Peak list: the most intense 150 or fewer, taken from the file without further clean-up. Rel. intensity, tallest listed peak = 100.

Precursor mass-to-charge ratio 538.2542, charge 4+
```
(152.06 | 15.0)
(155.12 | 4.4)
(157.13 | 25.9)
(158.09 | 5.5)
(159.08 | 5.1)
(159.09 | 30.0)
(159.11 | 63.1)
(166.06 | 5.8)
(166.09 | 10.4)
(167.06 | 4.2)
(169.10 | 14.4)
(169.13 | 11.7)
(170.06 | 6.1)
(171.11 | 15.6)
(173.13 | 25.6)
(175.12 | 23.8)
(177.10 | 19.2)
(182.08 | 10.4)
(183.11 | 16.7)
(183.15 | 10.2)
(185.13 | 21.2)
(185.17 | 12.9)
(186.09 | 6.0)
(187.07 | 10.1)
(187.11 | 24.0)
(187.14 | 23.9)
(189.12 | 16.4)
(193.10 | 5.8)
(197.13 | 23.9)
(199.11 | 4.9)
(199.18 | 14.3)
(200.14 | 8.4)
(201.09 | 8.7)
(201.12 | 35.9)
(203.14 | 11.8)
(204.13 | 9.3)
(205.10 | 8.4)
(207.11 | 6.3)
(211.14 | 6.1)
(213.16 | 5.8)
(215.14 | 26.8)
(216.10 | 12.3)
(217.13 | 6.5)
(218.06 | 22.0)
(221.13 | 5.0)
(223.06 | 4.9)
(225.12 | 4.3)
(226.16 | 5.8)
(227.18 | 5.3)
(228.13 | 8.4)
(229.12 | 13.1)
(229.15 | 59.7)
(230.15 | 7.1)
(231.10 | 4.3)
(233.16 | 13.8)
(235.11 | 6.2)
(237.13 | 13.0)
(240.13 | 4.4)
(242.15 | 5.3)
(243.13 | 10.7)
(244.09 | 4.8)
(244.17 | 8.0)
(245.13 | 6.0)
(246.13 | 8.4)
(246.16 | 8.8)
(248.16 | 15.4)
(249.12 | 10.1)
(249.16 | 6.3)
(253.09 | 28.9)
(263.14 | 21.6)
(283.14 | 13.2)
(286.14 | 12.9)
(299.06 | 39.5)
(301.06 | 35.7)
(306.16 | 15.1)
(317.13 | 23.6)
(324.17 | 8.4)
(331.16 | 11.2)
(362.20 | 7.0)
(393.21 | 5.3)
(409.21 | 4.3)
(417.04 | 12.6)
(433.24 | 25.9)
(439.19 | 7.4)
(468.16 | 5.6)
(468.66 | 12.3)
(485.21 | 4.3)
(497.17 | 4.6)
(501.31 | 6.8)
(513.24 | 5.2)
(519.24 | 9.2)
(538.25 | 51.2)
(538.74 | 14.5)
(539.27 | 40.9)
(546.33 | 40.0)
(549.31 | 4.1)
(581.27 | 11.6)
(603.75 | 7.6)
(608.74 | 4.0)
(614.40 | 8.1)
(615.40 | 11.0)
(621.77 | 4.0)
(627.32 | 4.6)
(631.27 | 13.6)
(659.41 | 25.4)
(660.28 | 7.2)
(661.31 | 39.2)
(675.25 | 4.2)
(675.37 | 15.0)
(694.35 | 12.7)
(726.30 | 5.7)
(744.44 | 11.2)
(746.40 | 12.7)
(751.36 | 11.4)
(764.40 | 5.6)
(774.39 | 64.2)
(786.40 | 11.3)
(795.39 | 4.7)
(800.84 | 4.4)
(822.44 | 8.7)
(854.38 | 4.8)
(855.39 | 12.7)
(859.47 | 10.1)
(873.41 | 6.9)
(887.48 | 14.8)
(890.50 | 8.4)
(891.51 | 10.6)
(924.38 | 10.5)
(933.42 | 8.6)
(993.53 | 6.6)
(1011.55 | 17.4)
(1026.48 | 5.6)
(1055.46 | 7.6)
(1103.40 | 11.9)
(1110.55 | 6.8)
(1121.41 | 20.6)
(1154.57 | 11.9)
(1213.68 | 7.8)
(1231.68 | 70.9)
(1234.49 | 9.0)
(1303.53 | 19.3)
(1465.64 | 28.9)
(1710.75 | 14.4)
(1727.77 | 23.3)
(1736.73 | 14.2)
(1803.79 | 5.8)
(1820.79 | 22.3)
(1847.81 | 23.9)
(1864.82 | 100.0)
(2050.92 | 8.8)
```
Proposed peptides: {"VSVHDEDDVSLIQELANTK, carrying a calcium ion in place of two protons (+37.947 Da) at an undetermined site": "90%"}
Source protein: Carboxypeptidase B (Cpb1, B2RS76); Observed mass: 2148.988 Da
Ions assigned: 159.11 a2, 169.10 b2-H2O, 187.11 b2, 230.15 y2-H2O, 248.16 y2, 306.16 SVH-H2O internal, 324.17 SVH internal, 362.20 y3, 393.21 y7-H2O^2+, 433.24 y4, 468.16 b8^2+, 538.25 precursor^4+, 546.33 y5, 608.74 b11-H2O^2+, 675.37 y6, 786.40 y7-NH3, 855.39 y15-H2O^2+, 1103.40 b10-H2O, 1121.41 b10, 1234.49 b11, 1710.75 y15-NH3, 1727.77 y15, 1847.81 y16-NH3, 1864.82 y16, 2050.92 y18

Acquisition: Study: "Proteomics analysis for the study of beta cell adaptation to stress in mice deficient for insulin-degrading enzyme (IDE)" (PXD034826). The sample was sourced from Mus musculus. Sample details: strain: NOD; material: pancreatic islets. Digest: trypsin. Source instrument: timsTOF. Multiply charged fragments may be listed at their singly charged m/z, since the data were charge-deconvoluted.